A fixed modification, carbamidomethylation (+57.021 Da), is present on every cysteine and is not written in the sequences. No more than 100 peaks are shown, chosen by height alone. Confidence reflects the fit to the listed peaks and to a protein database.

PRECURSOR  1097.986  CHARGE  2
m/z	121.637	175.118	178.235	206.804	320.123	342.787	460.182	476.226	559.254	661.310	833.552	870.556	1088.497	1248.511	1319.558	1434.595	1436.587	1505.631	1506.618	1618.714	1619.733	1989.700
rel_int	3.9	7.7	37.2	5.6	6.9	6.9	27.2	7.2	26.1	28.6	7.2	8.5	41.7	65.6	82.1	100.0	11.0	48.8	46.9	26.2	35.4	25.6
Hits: {"DFGGTVLAN[+0.9840]ACGPCIGQWDR": 0.99}
Formula: C93H139N27O31S2
Theoretical neutral mass: 2193.9572 Da
Intensity explained: 71%
Backbone bonds with an ion: 10 of 19
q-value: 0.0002
Protein match: Aconitate hydratase, mitochondrial (LOC113494725, A0A7E5VL02)
Protein positions: 444-463
Species: Trichoplusia ni
Order taken from the database: D1-G3, G4-V6, G12-I15, G16-Q17, W18-D19
Fragment assignments: 1434.595 = y12, 1319.558 = y11, 1248.511 = y10, 1505.631 = y13, 1088.497 = y9, 661.310 = y5, 460.182 = b5-H2O, 1618.714 = y14, 559.254 = b6-H2O, 175.118 = y1, 476.226 = y3, 320.123 = b3

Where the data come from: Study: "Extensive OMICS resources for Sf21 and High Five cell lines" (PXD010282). The study's record names Spodoptera frugiperda and Trichoplusia ni. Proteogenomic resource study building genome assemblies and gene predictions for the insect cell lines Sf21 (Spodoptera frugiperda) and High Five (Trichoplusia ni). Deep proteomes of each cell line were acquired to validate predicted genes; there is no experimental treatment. The sample: strain: High Five; material: cells; extract: tryptic peptides, high pH reversed-phase prefractionated; method: MaxQuant Andromeda peak list, HCD FTMS. Digestion of the proteins employed trypsin. Fragment peaks have been charge-reduced to 1+ wherever their charge could be determined.